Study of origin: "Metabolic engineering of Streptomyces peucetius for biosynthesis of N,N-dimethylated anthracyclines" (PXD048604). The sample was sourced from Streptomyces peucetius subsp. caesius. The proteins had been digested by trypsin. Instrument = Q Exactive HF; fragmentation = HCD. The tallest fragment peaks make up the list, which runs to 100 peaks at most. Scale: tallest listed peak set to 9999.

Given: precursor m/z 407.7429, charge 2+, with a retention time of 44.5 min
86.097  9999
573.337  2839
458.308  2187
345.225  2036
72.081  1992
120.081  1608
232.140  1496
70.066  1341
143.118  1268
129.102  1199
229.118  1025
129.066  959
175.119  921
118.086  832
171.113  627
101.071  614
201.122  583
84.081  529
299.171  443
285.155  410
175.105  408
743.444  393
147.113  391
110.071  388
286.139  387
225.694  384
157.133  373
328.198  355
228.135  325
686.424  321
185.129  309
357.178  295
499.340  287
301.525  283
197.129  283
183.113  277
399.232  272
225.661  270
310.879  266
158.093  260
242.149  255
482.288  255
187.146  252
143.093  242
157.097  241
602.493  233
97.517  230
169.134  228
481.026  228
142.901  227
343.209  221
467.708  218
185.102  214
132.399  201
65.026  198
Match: AGLDIAVR (secure)
Modified residues: none
Elemental formula: C35H63N11O11
Precursor mass error: +0.5 ppm
Matched intensity: 66%
Bond coverage: 6 of 7
Precursor neutral mass: 813.471 Da
Order not shown by the fragments: A6-V7
What each peak is:
ion	m/z
imm. V	72.081
imm. L/I	86.097
a2	101.071
b2	129.066
int. GL-CO	143.118
int. IA-CO	157.133
y1-NH3	158.093
int. GL	171.113
y1	175.119
int. IA	185.129
int. LD-CO	201.122
int. LD	229.118
b3	242.149
int. GLD	286.139
y3-NH3	328.198
y3	345.225
b4	357.178
precursor-NH3^2	399.232
y4	458.308
y5	573.337
y6	686.424
y7	743.444